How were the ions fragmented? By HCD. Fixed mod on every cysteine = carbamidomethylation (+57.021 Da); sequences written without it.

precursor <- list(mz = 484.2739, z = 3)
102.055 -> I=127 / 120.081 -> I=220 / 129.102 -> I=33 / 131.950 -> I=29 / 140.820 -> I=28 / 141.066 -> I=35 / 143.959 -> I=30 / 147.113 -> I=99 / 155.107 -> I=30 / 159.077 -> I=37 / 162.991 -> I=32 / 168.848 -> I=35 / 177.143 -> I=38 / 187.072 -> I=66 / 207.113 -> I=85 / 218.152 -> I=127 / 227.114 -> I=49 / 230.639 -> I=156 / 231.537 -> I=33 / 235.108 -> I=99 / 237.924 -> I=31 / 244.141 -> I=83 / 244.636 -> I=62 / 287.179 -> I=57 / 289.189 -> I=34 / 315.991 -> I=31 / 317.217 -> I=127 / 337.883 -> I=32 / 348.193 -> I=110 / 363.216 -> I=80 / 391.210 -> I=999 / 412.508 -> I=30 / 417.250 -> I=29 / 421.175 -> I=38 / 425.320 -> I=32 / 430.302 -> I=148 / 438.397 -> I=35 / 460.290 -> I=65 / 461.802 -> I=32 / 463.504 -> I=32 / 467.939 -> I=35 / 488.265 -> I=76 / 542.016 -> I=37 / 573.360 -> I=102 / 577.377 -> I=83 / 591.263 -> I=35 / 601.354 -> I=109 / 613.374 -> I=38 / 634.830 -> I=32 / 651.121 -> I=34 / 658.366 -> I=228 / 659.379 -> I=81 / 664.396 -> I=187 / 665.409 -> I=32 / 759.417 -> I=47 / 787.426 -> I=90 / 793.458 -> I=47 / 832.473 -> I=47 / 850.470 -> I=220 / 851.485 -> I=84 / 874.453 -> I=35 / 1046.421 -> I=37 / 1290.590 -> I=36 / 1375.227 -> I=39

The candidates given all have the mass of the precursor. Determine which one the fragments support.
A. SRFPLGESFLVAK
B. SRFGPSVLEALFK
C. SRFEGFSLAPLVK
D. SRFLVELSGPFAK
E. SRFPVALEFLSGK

Best fit: A

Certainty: 0.99
Annotation: y1 (147.113) | y2 (218.152) | y3 (317.217) | y4 (430.302) | y5 (577.377) | y5^2 (289.189) | y6 (664.396) | y7 (793.458) | y8 (850.470) | b2 (244.141) | b3 (391.210) | b4 (488.265) | b4^2 (244.636) | b5 (601.354) | b6 (658.366) | b8 (874.453) | y1-18 (129.102) | b2-17 (227.114) | a3 (363.216) | int(GE-28) (159.077) | int(GE) (187.072) | int(SF-28) (207.113) | int(SF) (235.108) | int(SFL) (348.193) | int(GESF) (421.175) | E immonium (102.055) | F immonium (120.081)